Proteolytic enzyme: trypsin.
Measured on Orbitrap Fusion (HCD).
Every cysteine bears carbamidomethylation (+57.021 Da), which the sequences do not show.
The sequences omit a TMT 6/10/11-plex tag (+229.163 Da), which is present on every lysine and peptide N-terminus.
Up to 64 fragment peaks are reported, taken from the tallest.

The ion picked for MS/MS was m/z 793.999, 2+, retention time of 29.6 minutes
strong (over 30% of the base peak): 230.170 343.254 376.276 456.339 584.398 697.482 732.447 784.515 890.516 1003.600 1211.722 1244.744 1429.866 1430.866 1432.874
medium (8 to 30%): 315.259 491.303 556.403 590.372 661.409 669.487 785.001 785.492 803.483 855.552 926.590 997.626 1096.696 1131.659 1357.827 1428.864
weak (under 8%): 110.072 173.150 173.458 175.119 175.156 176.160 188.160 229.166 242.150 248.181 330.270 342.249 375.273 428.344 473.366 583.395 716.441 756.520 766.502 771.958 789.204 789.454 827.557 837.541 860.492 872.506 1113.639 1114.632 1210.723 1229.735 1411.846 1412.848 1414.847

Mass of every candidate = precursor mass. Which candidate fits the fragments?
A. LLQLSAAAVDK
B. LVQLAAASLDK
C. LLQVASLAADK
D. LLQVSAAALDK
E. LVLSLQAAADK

A = LLQLSAAAVDK.

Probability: 99%
Assigned peaks: 376.276 [y1], 230.170 [cleaved tag], 584.398 [b3], 343.254 [b1], 890.516 [y7], 456.339 [b2], 697.482 [b4], 1211.722 [b10], 1003.600 [y8], 732.447 [y5], 784.515 [b5], 1244.744 [y10], 926.590 [b7], 661.409 [y4], 491.303 [y2], 1131.659 [y9], 803.483 [y6], 785.492 [precursor-NH3²⁺], 315.259 [a1], 997.626 [b8], 855.552 [b6], 590.372 [y3], 1096.696 [b9], 785.001 [precursor-H2O²⁺], 556.403 [a3], 669.487 [a4], 1114.632 [y9-NH3], 428.344 [a2], 837.541 [b6-H2O], 766.502 [b5-H2O], 242.150 [int. LQ], 827.557 [a6], 1113.639 [y9-H2O], 756.520 [a5], 872.506 [y7-H2O]